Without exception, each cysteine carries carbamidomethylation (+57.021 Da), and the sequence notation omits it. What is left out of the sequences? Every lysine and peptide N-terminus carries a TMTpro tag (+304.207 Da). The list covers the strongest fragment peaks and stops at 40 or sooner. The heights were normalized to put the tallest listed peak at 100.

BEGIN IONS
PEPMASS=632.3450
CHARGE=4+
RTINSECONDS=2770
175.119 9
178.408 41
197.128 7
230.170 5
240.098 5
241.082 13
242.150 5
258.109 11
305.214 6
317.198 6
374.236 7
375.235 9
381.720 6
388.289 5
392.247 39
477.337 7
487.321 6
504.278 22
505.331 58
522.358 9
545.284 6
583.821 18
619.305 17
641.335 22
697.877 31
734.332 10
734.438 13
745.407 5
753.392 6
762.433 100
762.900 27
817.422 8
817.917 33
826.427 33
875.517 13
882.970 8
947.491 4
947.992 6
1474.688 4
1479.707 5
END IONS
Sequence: SIQEIQELDKDDESLR
Estimated confidence: high
Modifications: only the fixed ones
Precursor error: +1.5 ppm
From protein: Rho GDP-dissociation inhibitor 1 (ARHGDIA, P52565)
Location: 34-49
Organism: Homo sapiens
Precursor neutral mass: 2525.351 Da
Order taken from the database: Q6-E7, S14-L15
Fragment annotation: 175.119 y1, 375.235 y3, 504.278 y4, 619.305 y5, 734.332 y6, 583.821 y7++, 641.335 y8++, 697.877 y9++, 826.427 y11++, 882.970 y12++, 947.491 y13++, 392.247 b1, 505.331 b2, 762.433 b4, 875.517 b5, 753.392 y10-H2O++, 817.422 y11-H2O++, 817.917 y11-NH3++, 487.321 b2-H2O, 745.407 b4-NH3, 477.337 a2, 734.438 a4, 240.098 internal QE-H2O, 242.150 internal IQ, 258.109 internal QE, 305.214 intact tag, 947.992 y13++ iso1

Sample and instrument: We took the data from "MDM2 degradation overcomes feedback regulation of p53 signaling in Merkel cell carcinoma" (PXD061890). The sample was prepared from Homo sapiens. The protease used was trypsin. The measurements used Orbitrap Fusion Lumos as the mass spectrometer and HCD for fragmentation.